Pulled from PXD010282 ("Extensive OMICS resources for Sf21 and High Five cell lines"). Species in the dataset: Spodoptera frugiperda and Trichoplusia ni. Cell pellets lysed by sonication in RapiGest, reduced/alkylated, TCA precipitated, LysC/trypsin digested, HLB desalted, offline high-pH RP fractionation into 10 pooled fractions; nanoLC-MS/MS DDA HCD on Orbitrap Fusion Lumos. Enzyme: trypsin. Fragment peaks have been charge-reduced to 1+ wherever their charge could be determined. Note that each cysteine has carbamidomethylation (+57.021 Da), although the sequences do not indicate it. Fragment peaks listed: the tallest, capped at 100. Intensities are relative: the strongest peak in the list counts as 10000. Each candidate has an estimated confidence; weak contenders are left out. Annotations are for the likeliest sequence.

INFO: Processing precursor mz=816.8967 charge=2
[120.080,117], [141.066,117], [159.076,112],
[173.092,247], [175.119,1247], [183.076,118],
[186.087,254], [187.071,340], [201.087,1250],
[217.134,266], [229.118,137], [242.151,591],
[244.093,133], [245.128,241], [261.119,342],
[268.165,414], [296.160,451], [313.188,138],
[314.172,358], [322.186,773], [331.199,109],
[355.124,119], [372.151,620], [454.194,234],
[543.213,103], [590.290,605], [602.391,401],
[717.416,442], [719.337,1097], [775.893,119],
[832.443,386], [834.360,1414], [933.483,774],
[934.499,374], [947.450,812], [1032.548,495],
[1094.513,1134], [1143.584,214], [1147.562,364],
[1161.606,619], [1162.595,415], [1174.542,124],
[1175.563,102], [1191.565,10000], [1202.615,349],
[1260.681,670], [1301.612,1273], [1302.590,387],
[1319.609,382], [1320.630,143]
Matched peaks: {"y1": 175.12, "y5": 590.29, "y6": 719.34, "y7": 834.36, "y8": 947.45, "y9": 1094.51, "y10": 1191.57, "b2": 201.09, "b3": 314.17, "y10-NH3": 1174.54, "y11-H2O": 1301.61, "y11-NH3": 1302.59, "b2-H2O": 183.08, "b3-H2O": 296.16, "a2": 173.09, "internal EG-CO": 159.08, "internal GQ": 186.09, "internal EG": 187.07, "internal PF-CO": 217.13, "internal ID": 229.12, "internal IQ": 242.15, "internal PF": 245.13, "internal AIQ": 313.19, "imm F": 120.08}
Putative peptide: EAIQPFIDEGQTER
Confidence: 99%
PTMs: none
Chemical formula: C70H109N19O26
Monoisotopic mass: 1631.7791 Da
From protein: Nuclear pore complex protein Nup133 (LOC113492995, A0A7E5VE26)
Neutral mass: 1631.779 Da
Order not shown by the fragments: E1-A2, G10-E13